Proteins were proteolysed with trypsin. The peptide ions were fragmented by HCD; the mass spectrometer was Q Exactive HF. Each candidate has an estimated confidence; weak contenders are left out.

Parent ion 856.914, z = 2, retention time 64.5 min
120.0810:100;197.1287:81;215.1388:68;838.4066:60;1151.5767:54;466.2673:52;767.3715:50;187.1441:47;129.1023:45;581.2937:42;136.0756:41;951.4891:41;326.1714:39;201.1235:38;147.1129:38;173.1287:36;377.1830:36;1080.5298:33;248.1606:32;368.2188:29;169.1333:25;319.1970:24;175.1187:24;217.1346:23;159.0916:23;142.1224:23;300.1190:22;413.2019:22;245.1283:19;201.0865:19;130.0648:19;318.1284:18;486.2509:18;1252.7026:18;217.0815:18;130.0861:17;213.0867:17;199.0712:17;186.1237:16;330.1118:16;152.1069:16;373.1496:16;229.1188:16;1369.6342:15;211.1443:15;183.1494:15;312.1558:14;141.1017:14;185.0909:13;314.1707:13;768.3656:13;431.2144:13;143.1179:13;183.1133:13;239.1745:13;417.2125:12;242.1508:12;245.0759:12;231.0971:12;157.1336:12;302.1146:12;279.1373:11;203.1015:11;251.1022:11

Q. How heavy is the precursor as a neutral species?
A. Subtract 1.00728 from the m/z and multiply the result by 2: 1711.813 Da.

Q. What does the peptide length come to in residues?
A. 15 residues in total.

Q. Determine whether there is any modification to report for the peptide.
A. None.

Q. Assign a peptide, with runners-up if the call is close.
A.
* LTESMAELAWDFATK	very strong

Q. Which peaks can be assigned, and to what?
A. imm F 120.0810; b2-H2O 197.1287; b2 215.1388; y7 838.4066; y10 1151.5767; y4 466.2673; y6 767.3715; a2 187.1441; y1-H2O 129.1023; y5 581.2937; y8 951.4891; b3-H2O 326.1714; y1 147.1129; y9 1080.5298; y2 248.1606; y3 319.1970; imm W 159.0916; int TES-H2O 300.1190; b4-H2O 413.2019; int AE 201.0865; int TES 318.1284; int ES 217.0815; y1-NH3 130.0861; int TE-H2O 213.0867; int ES-H2O 199.0712; int AWD 373.1496; y12 1369.6342; int AEL 314.1707; b4 431.2144; int TE 231.0971; int WD 302.1146; int TE-CO 203.1015

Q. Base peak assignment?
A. Ion: imm F. m/z: 120.0810. Corresponds to the immonium ion of phenylalanine.

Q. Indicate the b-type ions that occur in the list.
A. b2 and b4.